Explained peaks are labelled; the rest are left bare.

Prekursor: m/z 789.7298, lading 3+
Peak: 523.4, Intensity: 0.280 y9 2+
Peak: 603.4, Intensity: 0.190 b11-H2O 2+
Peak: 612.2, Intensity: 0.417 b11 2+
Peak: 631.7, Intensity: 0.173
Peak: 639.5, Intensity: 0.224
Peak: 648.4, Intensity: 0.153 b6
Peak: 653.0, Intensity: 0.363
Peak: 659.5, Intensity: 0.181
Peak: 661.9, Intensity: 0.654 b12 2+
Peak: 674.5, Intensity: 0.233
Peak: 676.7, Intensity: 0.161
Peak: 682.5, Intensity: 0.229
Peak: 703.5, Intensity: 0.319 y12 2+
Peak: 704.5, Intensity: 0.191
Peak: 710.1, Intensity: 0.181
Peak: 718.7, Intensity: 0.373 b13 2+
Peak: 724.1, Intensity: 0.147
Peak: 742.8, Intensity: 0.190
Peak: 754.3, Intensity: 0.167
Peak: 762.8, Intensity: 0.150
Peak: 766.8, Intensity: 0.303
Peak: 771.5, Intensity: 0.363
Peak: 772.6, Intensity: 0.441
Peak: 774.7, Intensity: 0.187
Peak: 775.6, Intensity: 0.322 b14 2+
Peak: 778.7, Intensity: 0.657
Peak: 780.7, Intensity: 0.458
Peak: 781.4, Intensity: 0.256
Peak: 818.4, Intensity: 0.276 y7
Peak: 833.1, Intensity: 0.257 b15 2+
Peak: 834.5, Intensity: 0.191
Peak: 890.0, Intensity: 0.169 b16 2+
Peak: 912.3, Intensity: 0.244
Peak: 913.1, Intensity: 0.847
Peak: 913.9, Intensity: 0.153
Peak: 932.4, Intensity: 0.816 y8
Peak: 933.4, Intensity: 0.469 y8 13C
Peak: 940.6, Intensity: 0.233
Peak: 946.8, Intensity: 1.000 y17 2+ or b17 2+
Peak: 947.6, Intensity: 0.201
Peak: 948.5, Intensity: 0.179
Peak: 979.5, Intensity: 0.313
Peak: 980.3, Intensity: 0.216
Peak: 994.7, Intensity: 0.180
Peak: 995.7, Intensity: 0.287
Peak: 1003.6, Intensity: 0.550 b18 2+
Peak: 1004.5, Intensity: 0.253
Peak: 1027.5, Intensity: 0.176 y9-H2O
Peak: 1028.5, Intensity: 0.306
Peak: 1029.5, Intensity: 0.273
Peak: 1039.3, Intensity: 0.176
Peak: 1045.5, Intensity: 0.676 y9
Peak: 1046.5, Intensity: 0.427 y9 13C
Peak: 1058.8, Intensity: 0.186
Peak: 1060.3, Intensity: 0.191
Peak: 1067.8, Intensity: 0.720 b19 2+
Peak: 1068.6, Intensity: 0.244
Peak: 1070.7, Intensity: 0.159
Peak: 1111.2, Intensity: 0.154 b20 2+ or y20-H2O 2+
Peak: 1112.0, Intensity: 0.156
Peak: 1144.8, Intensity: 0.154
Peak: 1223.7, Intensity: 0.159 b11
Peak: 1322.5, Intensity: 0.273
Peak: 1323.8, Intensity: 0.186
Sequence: KYSPATGWANFVINDNNIQSK [99%]
PTMs: none
Elemental formula: C106H159N29O33
Calculated monoisotopic mass: 2366.1655 Da
Error: +0.9 ppm
Observed mass: 2366.168 Da

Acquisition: Organisms in this study: Bathymodiolus thermophilus and Bathymodiolus azoricus. Experimental condition: material: gill tissue. Protein digestion was performed with trypsin. Fragment masses are of low resolution, good to about 0.5 m/z.